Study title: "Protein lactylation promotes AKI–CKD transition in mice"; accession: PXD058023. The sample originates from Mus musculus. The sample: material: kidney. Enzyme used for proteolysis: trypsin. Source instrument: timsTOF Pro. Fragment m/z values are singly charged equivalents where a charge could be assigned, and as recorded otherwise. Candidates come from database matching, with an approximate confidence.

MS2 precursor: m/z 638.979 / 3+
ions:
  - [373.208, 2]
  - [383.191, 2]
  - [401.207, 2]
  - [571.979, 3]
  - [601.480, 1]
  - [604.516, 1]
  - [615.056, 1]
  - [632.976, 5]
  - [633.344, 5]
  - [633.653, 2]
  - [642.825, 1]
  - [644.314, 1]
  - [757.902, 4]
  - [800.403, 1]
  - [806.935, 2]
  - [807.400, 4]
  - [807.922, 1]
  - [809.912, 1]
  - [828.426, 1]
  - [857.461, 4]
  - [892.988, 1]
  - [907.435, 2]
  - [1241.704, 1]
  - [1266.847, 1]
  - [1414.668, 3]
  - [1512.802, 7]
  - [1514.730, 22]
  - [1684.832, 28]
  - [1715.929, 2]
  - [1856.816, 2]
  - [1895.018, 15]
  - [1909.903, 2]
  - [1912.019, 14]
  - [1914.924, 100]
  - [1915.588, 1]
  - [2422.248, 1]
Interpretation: TEAVTEIQEK(+86.04)WHDSR, probability 0.30
Observed mass: 1913.915 Da
Labelled peaks:
373.208 a4
383.191 b4-H2O
401.207 b4
632.976 prec-H2O^3
642.825 y9^2
807.400 y12^2
907.435 y14^2
1514.730 y11
1684.832 y13
1914.924 prec